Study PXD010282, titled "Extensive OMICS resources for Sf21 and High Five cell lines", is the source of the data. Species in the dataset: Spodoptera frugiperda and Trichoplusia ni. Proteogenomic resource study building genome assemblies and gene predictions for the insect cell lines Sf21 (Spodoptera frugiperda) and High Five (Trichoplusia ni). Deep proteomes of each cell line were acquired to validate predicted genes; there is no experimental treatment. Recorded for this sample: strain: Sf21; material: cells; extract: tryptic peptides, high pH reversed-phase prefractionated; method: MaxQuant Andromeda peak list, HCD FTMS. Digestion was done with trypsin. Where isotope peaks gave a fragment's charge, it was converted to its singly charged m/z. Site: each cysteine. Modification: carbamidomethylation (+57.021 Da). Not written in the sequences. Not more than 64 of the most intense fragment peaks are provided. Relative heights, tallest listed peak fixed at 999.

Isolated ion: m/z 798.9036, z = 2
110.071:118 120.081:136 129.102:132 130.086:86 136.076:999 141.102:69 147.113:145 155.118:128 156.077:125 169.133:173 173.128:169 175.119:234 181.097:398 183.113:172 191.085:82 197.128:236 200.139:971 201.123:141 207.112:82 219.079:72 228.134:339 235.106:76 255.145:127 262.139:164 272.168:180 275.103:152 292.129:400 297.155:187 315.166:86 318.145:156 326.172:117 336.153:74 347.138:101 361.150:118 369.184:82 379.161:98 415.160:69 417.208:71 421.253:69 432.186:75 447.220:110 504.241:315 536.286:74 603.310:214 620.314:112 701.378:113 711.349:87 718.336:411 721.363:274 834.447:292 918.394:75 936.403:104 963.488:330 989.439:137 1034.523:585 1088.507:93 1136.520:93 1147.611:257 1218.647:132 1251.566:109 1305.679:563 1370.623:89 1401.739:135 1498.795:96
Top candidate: YQSALAEITAYNPR (99%)
Modifications: none; Formula: C71H109N19O23; Matched intensity: 43%; Cleavages seen: 9 of 13
Peak labels: 136.08: Y immonium, 1034.52: y9, 1305.68: y12, 292.13: b2, 963.49: y8, 834.45: y7, 721.36: y6, 1147.61: y10, 175.12: y1, 318.15: int TAY-H2O, 275.10: b2-NH3, 1218.65: y11, 255.15: y2-NH3, 361.15: b3-H2O, 620.31: y5, 379.16: b3, 369.18: y3-NH3, 207.11: int AY-CO, 235.11: int AY, 432.19: b4-H2O, 336.15: int TAY